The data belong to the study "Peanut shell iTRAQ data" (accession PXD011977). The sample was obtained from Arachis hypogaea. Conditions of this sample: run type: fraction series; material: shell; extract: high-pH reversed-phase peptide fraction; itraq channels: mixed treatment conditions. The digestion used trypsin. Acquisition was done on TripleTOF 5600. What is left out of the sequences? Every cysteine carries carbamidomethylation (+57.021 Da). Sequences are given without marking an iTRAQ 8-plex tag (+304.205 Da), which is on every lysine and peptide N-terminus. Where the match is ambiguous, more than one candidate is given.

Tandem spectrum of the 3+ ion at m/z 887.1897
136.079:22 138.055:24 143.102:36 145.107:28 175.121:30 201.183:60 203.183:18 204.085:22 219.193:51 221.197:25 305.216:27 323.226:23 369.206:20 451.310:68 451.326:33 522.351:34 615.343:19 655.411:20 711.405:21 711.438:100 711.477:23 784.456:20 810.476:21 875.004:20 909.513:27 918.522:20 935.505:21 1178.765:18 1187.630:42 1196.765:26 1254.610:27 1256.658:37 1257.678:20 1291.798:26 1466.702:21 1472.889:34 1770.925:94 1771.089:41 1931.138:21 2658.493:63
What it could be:
- KISATSIYFESLPYK: 99%
PTMs: only the fixed ones; Precursor error: +2.7 ppm; Intensity explained: 29%; Backbone bonds with an ion: 8 of 14; Residues the ladder does not order: K1-S6, P13-Y14
Fragment ions:
451.31 y1
655.41 b7 2+
711.44 y3
810.48 b9 2+
875.00 b10 2+
909.51 b11-H2O 2+
918.52 b11 2+
1196.77 b6
1291.80 b7-H2O
1472.89 b8
1931.14 b12-H2O